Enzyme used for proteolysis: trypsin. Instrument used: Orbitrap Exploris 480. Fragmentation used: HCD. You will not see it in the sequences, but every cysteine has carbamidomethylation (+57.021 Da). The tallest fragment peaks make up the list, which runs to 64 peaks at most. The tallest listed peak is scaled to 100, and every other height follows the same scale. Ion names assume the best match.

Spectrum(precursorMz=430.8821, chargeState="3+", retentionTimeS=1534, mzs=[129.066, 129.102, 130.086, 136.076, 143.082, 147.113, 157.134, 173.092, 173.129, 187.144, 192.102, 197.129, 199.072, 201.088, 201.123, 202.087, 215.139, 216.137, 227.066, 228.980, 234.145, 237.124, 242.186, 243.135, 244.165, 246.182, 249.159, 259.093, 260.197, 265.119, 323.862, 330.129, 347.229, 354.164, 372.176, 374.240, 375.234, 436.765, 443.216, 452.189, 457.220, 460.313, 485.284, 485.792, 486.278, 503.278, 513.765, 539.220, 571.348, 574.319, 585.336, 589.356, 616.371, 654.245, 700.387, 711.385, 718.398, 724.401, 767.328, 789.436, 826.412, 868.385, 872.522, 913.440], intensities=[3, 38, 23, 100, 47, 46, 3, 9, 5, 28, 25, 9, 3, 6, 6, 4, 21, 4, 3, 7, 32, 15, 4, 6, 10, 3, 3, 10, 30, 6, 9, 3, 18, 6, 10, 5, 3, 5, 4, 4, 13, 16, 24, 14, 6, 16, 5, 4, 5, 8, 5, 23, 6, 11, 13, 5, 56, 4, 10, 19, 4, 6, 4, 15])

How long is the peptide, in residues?
11 residues in total.

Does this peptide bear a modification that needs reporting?
No.

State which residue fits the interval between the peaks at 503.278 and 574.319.
The gap comes to 71.041. The residue that fits is alanine (A), residue mass 71.037.

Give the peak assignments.
129.10 y1-H2O; 130.09 y1-NH3; 136.08 imm Y; 147.11 y1; 237.12 a2; 242.19 y2-H2O; 260.20 y2; 265.12 b2; 452.19 internal-DHAQ; 457.22 y8++; 503.28 y4; 513.77 y9++; 574.32 y5; 711.39 y6; 826.41 y7; 913.44 y8

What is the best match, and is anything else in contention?
YTISDHAQDLK
Confidence in the match: very strong

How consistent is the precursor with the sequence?
Using the theoretical m/z of 430.8823, one obtains an error of -0.5 ppm.

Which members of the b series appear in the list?
b2.

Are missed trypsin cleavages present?
Zero missed sites.

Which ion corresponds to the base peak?
m/z 136.076 corresponds to imm Y, i.e. the immonium ion of tyrosine.